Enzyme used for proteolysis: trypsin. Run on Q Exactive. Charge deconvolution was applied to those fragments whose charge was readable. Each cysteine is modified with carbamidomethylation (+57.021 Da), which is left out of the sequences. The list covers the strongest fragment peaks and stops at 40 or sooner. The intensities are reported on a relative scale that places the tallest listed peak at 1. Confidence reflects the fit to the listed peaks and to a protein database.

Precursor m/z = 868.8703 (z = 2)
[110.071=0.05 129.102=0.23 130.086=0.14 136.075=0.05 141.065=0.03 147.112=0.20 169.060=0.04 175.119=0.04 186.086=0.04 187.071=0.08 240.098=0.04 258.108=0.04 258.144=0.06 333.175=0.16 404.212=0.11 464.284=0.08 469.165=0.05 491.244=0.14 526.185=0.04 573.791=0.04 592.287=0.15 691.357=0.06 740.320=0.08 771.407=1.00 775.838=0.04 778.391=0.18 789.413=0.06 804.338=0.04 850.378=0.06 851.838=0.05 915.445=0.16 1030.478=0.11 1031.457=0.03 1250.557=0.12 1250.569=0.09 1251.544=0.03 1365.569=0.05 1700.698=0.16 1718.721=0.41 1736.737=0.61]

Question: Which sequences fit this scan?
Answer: EGANDGYDHSVTSAGEK (confidence 0.99)

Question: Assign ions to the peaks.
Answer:
H immonium 110.071
y1-H2O 129.102
y1-NH3 130.086
Y immonium 136.075
y1 147.112
b2-H2O 169.060
AN internal 186.086
b2 187.071
b3-H2O 240.098
b3 258.108
y2-H2O 258.144
y3 333.175
y4 404.212
b5-H2O 469.165
y5 491.244
b6-H2O 526.185
y6 592.287
y7 691.357
y14²⁺ 740.320
y15²⁺ 775.838
y8 778.391
y16²⁺ 804.338
y9 915.445
y10 1030.478
y12 1250.569
y13 1365.569
parent 1736.737

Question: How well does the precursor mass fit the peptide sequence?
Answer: Taking 868.8715 as the calculated m/z, the error equals -1.4 ppm.

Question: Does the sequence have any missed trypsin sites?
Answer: None present.

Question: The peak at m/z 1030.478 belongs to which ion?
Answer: The ion observed at m/z 1030.478 is y10. It represents the last 10 residues (DHSVTSAGEK), charge 1+.

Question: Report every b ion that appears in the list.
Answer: b2 and b3.